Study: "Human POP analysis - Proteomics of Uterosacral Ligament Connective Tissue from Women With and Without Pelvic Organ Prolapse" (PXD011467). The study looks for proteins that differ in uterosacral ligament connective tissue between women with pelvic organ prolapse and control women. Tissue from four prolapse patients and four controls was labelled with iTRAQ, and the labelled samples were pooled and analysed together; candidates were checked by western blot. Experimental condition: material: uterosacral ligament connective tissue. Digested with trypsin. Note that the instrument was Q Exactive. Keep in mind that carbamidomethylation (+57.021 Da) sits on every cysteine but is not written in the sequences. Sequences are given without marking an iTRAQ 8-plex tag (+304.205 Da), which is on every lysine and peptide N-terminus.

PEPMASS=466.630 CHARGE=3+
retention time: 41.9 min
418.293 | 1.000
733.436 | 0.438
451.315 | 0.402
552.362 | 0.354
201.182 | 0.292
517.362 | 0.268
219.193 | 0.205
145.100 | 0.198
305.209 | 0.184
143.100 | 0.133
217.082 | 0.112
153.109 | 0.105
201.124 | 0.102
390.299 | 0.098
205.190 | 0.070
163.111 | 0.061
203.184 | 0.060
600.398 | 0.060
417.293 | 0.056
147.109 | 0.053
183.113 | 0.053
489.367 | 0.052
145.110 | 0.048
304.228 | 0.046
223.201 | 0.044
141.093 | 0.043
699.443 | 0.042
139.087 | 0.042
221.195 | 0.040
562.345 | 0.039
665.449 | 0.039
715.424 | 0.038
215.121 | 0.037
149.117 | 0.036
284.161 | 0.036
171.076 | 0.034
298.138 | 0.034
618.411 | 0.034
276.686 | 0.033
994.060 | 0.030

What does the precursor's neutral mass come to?
1396.868 Da. Working: subtract the proton mass 1.00728 from the m/z, then multiply by 3.

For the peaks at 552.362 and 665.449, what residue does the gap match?
The difference is 113.087, which corresponds to leucine or isoleucine (L/I), residue mass 113.084.

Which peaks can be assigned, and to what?
internal VT-H2O = 183.113, internal VT = 201.124, internal TD = 217.082, y2^2 = 276.686, tag ion = 305.209, a1 = 390.299, b1 = 418.293, y1 = 451.315, a2 = 489.367, b2 = 517.362, y2 = 552.362, b3-H2O = 600.398, b3 = 618.411, y3 = 665.449, prec^2 = 699.443, b4-H2O = 715.424, b4 = 733.436

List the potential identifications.
LVTDLTK
Conf.: confident

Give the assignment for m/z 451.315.
The ion at m/z 451.315 is y1, corresponding to the last residue (K), charge 1+.

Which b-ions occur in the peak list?
b1, b2, b3 and b4.